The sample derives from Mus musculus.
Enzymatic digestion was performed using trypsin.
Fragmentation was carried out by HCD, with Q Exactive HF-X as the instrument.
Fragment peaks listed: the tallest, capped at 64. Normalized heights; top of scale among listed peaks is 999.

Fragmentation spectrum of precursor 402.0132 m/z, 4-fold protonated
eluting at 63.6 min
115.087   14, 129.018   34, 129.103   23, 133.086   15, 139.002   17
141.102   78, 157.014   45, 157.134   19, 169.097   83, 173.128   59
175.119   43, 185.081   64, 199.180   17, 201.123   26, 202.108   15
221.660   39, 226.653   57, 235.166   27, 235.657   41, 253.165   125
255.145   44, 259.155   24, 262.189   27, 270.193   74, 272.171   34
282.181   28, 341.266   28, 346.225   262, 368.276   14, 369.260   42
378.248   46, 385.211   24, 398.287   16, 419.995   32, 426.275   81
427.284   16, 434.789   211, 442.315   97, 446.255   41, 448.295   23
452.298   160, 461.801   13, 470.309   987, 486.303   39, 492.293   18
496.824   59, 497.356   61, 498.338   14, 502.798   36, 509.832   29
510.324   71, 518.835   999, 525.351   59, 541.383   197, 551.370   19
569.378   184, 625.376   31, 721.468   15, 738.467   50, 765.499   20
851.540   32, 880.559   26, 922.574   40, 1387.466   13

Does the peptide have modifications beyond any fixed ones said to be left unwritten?
Nope.

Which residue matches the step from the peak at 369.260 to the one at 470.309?
The match is threonine (T): gap 101.049, residue mass 101.048.

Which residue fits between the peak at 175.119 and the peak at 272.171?
gap=97.052; residue=proline (P); residue mass=97.053

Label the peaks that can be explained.
175.119 is y1+, 272.171 is y2+, 486.303 is y4+, 378.248 is y6++, 434.789 is y7++, 518.835 is y9++, 346.225 is y9+++, 270.193 is b2+, 369.260 is b3+, 470.309 is b4+, 235.657 is b4++, 569.378 is b5+, 255.145 is y2-NH3+, 625.376 is y5-NH3+, 738.467 is y6-NH3+, 851.540 is y7-NH3+, 426.275 is y7-NH3++, 922.574 is y8-NH3+, 509.832 is y9-H2O++, 510.324 is y9-NH3++, 253.165 is b2-NH3+, 452.298 is b4-H2O+, 226.653 is b4-H2O++, 551.370 is b5-H2O+, 341.266 is a3+, 442.315 is a4+, 541.383 is a5+, 141.102 is internal PA-CO, 169.097 is internal PA, 173.128 is internal VT-CO, 201.123 is internal VT, 282.181 is internal PAL

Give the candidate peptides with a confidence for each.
{"IRVTVPALLRLTPR": "99%"}

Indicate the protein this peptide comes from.
N-acyl-aromatic-L-amino acid amidohydrolase (carboxylate-forming) (Acy3, Q91XE4), residues 300 to 313.

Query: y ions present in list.
y1, y2, y4, y6, y7 and y9.

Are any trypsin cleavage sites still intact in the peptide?
Missed cleavages: 2; C-terminal to R2 and R10.

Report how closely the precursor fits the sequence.
Against the calculated m/z of 402.0135, the error is -0.8 ppm.